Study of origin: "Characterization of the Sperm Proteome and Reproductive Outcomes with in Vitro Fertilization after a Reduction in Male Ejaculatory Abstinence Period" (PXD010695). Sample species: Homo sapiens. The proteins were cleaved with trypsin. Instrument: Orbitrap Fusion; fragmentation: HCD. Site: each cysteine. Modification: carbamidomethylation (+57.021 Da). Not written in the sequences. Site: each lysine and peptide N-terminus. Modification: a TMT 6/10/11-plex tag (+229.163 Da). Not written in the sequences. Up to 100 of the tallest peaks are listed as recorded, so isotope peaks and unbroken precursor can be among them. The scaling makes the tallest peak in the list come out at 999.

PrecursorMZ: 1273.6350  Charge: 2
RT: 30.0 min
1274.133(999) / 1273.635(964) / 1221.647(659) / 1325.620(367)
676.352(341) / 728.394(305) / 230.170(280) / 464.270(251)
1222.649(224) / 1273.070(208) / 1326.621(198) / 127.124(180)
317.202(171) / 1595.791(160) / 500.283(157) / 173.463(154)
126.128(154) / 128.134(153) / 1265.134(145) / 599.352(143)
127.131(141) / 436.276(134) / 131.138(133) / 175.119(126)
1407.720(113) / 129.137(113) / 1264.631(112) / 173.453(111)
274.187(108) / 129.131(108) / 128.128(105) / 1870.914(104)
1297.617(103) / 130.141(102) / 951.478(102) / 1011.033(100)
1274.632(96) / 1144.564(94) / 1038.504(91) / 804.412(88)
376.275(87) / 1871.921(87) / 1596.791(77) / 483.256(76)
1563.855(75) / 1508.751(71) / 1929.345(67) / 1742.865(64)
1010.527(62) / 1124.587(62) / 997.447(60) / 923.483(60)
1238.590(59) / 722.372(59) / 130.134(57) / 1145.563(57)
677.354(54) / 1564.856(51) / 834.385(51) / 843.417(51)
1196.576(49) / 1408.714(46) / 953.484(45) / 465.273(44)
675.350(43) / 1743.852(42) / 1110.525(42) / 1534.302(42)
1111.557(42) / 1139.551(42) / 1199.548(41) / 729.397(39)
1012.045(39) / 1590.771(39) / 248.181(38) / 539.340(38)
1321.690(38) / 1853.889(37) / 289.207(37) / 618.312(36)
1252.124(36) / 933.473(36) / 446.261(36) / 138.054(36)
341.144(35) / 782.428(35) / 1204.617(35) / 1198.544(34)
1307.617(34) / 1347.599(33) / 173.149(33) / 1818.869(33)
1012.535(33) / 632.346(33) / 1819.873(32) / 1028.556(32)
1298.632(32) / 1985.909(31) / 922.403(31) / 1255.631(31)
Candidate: SFPDQFSTGEPPALDEVPEVR
Certainty: high
Not ruled out: none in contention
Modified residues: only the fixed ones | Molecular formula: C111[13C]4H173N26[15N]O38 | Calculated monoisotopic mass: 2545.2539 Da | Protein match: Carboxypeptidase D (CPD, O75976) | Position in protein: 219-239 | Species: Homo sapiens | Neutral mass: 2545.255 Da | Order not shown by the fragments: P3-D4, P12-A13, P18-E19
What each peak is: 126.128 -> tag reporter, 127.124 -> tag reporter, 127.131 -> tag reporter, 128.128 -> tag reporter, 128.134 -> tag reporter, 129.131 -> tag reporter, 129.137 -> tag reporter, 130.134 -> tag reporter, 130.141 -> tag reporter, 131.138 -> tag reporter, 175.119 -> y1, 230.170 -> whole tag, 274.187 -> y2, 289.207 -> a1, 317.202 -> b1, 341.144 -> int. PDQ, 436.276 -> a2, 446.261 -> b2-H2O, 464.270 -> b2, 465.273 -> b2 iso1, 483.256 -> y4-NH3, 500.283 -> y4, 599.352 -> y5, 676.352 -> b4, 677.354 -> b4 iso1, 728.394 -> y6, 729.397 -> y6 iso1, 804.412 -> b5, 843.417 -> y7, 923.483 -> a6, 933.473 -> b6-H2O, 951.478 -> b6, 1010.527 -> y9-NH3, 1038.504 -> b7, 1111.557 -> a8, 1124.587 -> y10, 1139.551 -> b8, 1196.576 -> b9, 1204.617 -> y11-NH3, 1221.647 -> y11, 1222.649 -> y11 iso1, 1264.631 -> precursor-H2O++, 1265.134 -> precursor-H2O++ iso1, 1273.635 -> precursor++, 1274.133 -> precursor++ iso1, 1274.632 -> precursor++ iso2, 1307.617 -> b10-H2O, 1325.620 -> b10, 1326.621 -> b10 iso1, 1407.720 -> y13, 1408.714 -> y13 iso1, 1508.751 -> y14, 1590.771 -> b13, 1595.791 -> y15, 1596.791 -> y15 iso1, 1742.865 -> y16, 1818.869 -> b15, 1819.873 -> b15 iso1, 1853.889 -> y17-NH3, 1870.914 -> y17, 1871.921 -> y17 iso1
Further peaks fit a co-eluting peptide: ICDTDYIQYPNYCSFK (2+), giving 376.275 -> y1, 618.312 -> b3, 834.385 -> b5, 997.447 -> b6, 1144.564 -> y7, 1238.590 -> b8